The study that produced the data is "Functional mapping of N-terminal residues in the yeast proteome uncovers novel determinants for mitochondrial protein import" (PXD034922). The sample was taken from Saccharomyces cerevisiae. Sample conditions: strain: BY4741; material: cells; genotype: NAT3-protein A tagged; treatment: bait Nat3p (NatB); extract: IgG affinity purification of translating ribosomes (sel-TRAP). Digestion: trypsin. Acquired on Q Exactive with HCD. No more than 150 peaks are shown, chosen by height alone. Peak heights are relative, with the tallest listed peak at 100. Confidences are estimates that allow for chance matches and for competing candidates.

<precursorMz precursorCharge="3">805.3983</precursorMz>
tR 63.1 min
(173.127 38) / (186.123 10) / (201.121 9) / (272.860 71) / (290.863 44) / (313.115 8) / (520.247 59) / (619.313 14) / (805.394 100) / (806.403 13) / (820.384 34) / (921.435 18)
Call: SISTLNLFSTVDSQTSNVGSNSR
Match confidence: weak
Ion assignments: 805.394 (precursor^3) | 520.247 (y(5)) | 173.127 (a(2)) | 820.384 (y(8)) | 921.435 (y(9)) | 619.313 (y(6)) | 201.121 (b(2))